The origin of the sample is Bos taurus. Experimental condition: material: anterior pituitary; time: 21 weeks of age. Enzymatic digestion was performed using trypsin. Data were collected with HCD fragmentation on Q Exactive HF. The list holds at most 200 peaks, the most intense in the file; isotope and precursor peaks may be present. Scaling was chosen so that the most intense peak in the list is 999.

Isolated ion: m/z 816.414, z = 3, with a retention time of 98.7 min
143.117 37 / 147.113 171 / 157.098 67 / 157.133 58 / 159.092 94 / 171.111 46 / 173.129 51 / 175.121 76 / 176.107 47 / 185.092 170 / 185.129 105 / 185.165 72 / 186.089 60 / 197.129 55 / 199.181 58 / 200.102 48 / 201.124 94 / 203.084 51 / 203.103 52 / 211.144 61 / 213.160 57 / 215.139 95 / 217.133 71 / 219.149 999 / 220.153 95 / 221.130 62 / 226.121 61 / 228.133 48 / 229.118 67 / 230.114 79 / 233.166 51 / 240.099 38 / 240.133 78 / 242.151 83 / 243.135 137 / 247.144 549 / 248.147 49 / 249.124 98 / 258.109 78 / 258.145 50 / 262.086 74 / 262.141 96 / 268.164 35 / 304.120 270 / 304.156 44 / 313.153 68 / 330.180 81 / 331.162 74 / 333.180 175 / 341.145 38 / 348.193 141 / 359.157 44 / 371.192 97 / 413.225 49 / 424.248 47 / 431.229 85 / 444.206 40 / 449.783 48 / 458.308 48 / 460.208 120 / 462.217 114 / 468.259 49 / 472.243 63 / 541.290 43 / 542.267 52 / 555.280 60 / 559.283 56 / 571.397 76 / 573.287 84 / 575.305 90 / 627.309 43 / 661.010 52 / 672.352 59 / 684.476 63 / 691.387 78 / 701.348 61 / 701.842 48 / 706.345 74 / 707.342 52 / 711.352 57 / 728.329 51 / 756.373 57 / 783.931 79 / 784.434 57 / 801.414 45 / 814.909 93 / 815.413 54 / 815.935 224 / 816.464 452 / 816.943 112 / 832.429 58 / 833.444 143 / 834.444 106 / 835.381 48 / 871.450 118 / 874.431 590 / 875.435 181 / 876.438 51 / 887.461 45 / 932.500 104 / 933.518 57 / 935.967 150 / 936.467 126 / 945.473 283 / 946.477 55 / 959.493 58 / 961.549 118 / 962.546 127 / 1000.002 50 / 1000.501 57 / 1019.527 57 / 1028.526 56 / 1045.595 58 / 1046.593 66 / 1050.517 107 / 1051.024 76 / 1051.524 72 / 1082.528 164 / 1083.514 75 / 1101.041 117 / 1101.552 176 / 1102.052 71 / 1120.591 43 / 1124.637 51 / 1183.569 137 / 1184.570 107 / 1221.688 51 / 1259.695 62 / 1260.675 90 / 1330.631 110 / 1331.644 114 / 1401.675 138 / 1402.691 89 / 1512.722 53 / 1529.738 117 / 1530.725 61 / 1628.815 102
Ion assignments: 219.149 = a2 | 874.431 = y8 | 247.144 = b2 | 945.473 = y9 | 875.435 = y8 M+1 | 1101.552 = y20^2 M+1 | 333.180 = y3 | 147.113 = y1 | 185.092 = int(TT-H2O) | 1082.528 = y10 | 935.967 = y17^2 | 348.193 = b3 | 1401.675 = y13 | 243.135 = int(EL) | 1183.569 = y11 | 936.467 = y17^2 M+1 | 871.450 = b16^2 | 1529.738 = y14 | 1101.041 = y20^2 | 1331.644 = y12 M+1 | 462.217 = y4 | 1330.631 = y12 | 1050.517 = y19^2 | 1184.570 = y11 M+1 | 1628.815 = y15 | 249.124 = int(FT) | 371.192 = int(QEL) | 262.141 = y2 | 215.139 = int(EL-CO) | 220.153 = a2 M+1 | 575.305 = y5 | 431.229 = b4-H2O | 330.180 = b3-H2O | 230.114 = int(TQ) | 240.133 = int(APA) | 258.109 = int(QE) | 1051.024 = y19^2 M+1 | 331.162 = int(TTQ) | 706.345 = b6 | 1051.524 = y19^2 M+2 | 185.165 = int(LV-CO) | 1102.052 = y20^2 M+2 | 313.153 = int(TTQ-H2O) | 472.243 = int(TQEL) | 221.130 = int(FT-CO) | 701.348 = y13^2 | 1000.501 = y18^2 M+1 | 756.373 = y14-H2O^2 | 213.160 = int(LV) | 1028.526 = b9-H2O | 559.283 = b5-H2O | 946.477 = y9 M+1 | 1512.722 = y14-NH3 | 203.103 = int(TT) | 542.267 = int(PAMLE) | 876.438 = y8 M+2 | 203.084 = int(AM) | 1000.002 = y18^2 | 413.225 = int(PAML) | 248.147 = b2 M+1 | 228.133 = int(VQ) | 200.102 = int(QA) | 801.414 = b7-H2O | 359.157 = int(TQE) | 444.206 = y4-H2O | 240.099 = int(QE-H2O) | 341.145 = int(TQE-H2O)
First choice: VFTTQELVQAFTHAPAMLEADK (confidence 0.99)
Modifications: none
Molecular formula: C110H171N27O34S
Share of listed intensity explained: 60%
Backbone bonds with an ion: 19 of 21
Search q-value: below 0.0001
Source protein: Activator of 90 kDa heat shock protein ATPase homolog 1 (AHSA1, Q3T0G3)
Location: 225-246
Species: Bos taurus
Neutral mass: 2446.220 Da